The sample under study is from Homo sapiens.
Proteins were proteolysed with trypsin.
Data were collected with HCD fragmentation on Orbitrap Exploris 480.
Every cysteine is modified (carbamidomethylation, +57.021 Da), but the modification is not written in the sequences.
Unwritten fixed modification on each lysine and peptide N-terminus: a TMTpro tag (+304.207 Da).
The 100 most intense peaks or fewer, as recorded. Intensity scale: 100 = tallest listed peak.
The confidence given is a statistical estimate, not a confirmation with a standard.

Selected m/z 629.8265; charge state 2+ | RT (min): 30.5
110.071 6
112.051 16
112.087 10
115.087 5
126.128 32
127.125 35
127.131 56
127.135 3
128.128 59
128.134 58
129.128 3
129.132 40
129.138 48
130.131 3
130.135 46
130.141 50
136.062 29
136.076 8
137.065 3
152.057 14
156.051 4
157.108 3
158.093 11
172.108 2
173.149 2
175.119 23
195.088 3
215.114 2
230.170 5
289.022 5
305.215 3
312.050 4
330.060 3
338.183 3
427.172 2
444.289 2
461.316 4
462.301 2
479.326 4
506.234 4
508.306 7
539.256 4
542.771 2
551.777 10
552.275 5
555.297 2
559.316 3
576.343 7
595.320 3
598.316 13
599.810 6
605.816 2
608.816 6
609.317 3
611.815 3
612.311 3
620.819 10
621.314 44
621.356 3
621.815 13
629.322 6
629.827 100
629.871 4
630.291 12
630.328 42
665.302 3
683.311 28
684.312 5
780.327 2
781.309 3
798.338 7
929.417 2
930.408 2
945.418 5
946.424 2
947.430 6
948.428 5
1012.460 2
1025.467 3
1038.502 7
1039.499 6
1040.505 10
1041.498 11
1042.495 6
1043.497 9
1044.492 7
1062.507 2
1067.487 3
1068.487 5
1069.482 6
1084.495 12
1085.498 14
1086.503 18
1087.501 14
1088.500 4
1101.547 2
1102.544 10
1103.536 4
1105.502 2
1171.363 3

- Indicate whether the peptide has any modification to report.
  The answer is no.

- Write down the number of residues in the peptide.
  A total of 9 residues.

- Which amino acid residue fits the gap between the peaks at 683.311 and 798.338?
  Spacing 115.027 -> aspartate (D), residue mass 115.027.

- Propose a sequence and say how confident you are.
  RDGSYGSGR
Certainty: secure
Could also be: none

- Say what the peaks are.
  112.087 imm. R-NH3 | 126.128 tag reporter | 127.125 tag reporter | 127.131 tag reporter | 127.135 tag reporter | 128.128 tag reporter | 128.134 tag reporter | 129.128 tag reporter | 129.132 tag reporter | 129.138 tag reporter | 130.131 tag reporter | 130.135 tag reporter | 130.141 tag reporter | 136.076 imm. Y | 157.108 y1-H2O | 158.093 y1-NH3 | 175.119 y1 | 215.114 y2-NH3 | 305.215 whole tag | 461.316 b1 | 539.256 y5 | 542.771 b8 2+ | 559.316 b2-NH3 | 576.343 b2 | 620.819 prec-H2O 2+ | 621.314 prec-NH3 2+ | 621.815 prec-NH3 2+ isotope | 629.827 prec 2+ | 630.328 prec 2+ isotope | 665.302 y7-H2O | 683.311 y7 | 684.312 y7 isotope | 780.327 y8-H2O | 781.309 y8-NH3 | 798.338 y8